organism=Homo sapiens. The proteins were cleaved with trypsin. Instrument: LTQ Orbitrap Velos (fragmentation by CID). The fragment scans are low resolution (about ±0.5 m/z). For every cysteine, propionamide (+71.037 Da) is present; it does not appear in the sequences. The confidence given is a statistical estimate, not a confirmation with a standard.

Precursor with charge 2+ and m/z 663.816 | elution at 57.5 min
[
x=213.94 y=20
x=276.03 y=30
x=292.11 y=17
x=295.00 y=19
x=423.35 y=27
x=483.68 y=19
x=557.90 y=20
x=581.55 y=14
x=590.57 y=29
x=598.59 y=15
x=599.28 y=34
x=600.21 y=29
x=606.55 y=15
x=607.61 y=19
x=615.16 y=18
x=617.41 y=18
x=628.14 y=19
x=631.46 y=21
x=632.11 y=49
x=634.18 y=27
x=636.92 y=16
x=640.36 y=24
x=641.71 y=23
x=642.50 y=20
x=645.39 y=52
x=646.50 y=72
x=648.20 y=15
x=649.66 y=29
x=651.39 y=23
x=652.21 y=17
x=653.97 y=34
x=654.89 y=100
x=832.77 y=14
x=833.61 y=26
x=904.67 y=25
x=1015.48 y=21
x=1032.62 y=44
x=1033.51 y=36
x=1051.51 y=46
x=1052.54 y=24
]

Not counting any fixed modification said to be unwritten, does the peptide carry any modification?
Yes, modified as follows: oxidation on M2.

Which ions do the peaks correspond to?
m/z 276.03: y2
m/z 617.41: y5
m/z 833.61: y7
m/z 904.67: y8
m/z 1032.62: y9
m/z 295.00: b2
m/z 423.35: b3
m/z 1051.51: b9
m/z 590.57: y10++ or b10++
m/z 654.89: precursor-H2O++
m/z 1033.51: y9 isotope
m/z 1052.54: b9 isotope

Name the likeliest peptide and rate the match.
FM(ox)QASEDLLKE, probability 0.99

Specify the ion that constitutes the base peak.
mz=654.89; ion=precursor-H2O++; description=the whole peptide after loss of water

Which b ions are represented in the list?
b2, b3 and b9.

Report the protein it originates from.
Nucleoside diphosphate kinase A (NME1, P15531), residues 40 to 50 (shared; other genes: 1).

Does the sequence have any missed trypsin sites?
Yes, 1: after K10.